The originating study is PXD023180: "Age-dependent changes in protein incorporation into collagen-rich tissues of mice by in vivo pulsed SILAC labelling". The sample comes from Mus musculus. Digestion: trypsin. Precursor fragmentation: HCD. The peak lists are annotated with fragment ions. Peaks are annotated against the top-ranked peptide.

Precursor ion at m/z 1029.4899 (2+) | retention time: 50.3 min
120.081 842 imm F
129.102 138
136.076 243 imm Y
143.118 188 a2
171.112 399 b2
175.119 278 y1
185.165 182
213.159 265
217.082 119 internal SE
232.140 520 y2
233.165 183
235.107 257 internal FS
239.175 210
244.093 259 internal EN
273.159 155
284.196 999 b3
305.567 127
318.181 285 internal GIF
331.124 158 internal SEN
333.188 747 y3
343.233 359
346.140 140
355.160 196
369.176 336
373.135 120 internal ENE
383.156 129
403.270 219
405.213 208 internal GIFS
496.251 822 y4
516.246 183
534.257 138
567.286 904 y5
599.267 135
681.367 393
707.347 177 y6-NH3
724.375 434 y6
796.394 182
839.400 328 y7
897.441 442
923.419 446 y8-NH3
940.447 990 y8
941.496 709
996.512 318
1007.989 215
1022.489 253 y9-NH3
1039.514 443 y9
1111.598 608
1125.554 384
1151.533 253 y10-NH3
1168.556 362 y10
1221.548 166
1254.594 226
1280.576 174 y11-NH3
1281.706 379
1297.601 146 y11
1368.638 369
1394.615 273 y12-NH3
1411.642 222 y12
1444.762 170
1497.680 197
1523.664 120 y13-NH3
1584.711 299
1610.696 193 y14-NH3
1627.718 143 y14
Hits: {"IGIFSENEEVTDR(+0.98)AYTGR": "fairly confident, 90%"}
Modified residues: citrullination on R13
Molecular formula: C88H136N24O33
Monoisotopic mass: 2056.9702 Da
Precursor mass error: -2.4 ppm
Cleavages seen: 15 of 17
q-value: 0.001
Order not fixed by the main ion series: I1-G2, S5-E6